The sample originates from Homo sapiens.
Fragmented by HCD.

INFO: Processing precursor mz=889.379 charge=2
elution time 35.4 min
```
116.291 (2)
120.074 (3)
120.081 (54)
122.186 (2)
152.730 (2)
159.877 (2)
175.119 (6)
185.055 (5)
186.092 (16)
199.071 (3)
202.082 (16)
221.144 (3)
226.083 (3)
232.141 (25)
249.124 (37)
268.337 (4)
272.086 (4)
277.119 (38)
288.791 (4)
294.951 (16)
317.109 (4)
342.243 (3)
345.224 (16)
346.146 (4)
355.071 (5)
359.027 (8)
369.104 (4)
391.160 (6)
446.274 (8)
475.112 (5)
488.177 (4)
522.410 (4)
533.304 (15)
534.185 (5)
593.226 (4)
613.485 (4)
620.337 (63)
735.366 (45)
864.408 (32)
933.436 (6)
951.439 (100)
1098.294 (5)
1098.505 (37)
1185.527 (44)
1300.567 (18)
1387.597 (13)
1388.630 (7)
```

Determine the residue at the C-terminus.
Arginine, written R.

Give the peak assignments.
| m/z | ion |
|---|---|
| 120.08 | imm F |
| 175.12 | y1 |
| 202.08 | internal NS |
| 232.14 | y2 |
| 249.12 | a2 |
| 277.12 | b2 |
| 317.11 | internal NSD |
| 345.22 | y3 |
| 391.16 | b3 |
| 446.27 | y4 |
| 533.30 | y5 |
| 593.23 | b5 |
| 620.34 | y6 |
| 735.37 | y7 |
| 864.41 | y8 |
| 933.44 | y9-H2O |
| 951.44 | y9 |
| 1098.51 | y10 |
| 1185.53 | y11 |
| 1300.57 | y12 |
| 1387.60 | y13 |

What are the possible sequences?
FENSDSFSEDSSTLGR [99%]

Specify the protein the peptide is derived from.
Phosphatase and actin regulator 4 (PHACTR4, Q8IZ21), residues 446 to 461.

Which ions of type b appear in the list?
b2, b3 and b5.

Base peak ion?
m/z 951.439: y9, the last 9 residues (SEDSSTLGR), charge 1+.

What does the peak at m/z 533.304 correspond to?
At m/z 533.304 the ion is y5, which denotes the last 5 residues (STLGR), charge 1+.